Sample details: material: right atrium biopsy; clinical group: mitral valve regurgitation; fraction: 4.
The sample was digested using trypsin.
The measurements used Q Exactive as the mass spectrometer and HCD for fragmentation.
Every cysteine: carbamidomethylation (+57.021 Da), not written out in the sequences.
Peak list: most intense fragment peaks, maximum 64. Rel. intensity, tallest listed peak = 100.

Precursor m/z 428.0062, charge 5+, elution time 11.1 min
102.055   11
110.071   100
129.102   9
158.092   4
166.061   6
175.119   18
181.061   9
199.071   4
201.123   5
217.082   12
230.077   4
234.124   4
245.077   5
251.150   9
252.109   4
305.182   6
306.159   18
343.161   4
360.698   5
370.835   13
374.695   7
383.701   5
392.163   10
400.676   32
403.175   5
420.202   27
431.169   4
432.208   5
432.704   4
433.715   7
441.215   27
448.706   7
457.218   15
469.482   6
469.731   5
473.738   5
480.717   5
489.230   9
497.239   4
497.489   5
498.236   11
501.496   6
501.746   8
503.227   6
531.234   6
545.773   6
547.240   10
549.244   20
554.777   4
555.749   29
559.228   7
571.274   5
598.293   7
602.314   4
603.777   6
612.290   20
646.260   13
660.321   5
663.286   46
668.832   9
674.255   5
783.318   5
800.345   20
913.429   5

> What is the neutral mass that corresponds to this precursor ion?
From (m/z − 1.00728) × 5 we get 2134.995 Da.

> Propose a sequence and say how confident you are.
DENKRTHNDIIHNENMR (0.99)

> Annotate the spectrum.
imm E 102.055, imm H 110.071, y1-NH3 158.092, y1 175.119, a2 217.082, internal ND 230.077, b2 245.077, internal IH 251.150, internal HN 252.109, y2 306.159, internal NDI 343.161, b9+++ 370.835, y6-NH3++ 392.163, y6++ 400.676, y3-NH3 403.175, y3 420.202, b7-H2O++ 432.208, b7-NH3++ 432.704, b7++ 441.215, y7-NH3++ 448.706, y7++ 457.218, b8-H2O++ 489.230, b8++ 498.236, y4-H2O 531.234, b9-NH3++ 547.240, y4 549.244, b9++ 555.749, y9++ 571.274, b10-NH3++ 603.777, b10++ 612.290, y5-NH3 646.260, b11-NH3++ 660.321, y5 663.286, b11++ 668.832, y6-NH3 783.318, y6 800.345, y7 913.429

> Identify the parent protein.
Ezrin (EZR, P15311), residues 543 to 559.